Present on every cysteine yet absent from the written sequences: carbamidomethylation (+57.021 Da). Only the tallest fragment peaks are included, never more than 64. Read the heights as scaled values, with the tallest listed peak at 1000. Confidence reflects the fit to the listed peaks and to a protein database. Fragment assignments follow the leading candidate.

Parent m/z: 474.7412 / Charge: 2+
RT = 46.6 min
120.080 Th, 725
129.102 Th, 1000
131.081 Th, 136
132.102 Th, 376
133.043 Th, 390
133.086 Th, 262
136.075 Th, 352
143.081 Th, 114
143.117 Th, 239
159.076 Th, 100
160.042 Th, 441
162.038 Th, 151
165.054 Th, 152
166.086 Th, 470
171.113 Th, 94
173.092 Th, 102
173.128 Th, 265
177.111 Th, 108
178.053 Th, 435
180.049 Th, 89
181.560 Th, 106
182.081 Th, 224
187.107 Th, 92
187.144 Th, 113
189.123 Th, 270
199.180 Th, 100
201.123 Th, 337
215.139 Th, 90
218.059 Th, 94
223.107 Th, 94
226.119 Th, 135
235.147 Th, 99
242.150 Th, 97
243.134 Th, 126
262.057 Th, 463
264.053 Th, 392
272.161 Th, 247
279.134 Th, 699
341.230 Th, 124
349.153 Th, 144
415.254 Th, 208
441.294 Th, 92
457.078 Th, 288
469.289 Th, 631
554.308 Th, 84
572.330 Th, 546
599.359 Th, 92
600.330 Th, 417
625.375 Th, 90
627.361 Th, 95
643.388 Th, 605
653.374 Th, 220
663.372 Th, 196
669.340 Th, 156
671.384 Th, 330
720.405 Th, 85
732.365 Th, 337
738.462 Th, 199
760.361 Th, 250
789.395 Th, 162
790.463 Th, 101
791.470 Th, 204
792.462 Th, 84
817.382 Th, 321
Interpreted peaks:
  132.10 y1
  133.04 C(cam) immonium
  171.11 y2-H2O
  189.12 y2
  235.15 b4 2+
  341.23 b3
  349.15 y3
  441.29 a4
  469.29 b4
  572.33 a5
  600.33 b5
  732.37 a6
  760.36 b6
  817.38 b7
Likeliest peptide: RLAQMCGL [99%]
Modifications: only the fixed ones
Elemental formula: C38H69N13O11S2
Matched intensity: 26%
Bond coverage: 5 of 7
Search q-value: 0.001
Source protein: Clathrin heavy chain 1 (CLTC, Q00610)
Residues: 1267-1274
Organism: Homo sapiens
Order not fixed by the main ion series: R1-A3

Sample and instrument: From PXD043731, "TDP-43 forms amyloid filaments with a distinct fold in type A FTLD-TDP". This one is from Homo sapiens. Protein digestion was performed with chymotrypsin. MS instrument: Orbitrap Eclipse | fragmentation: HCD.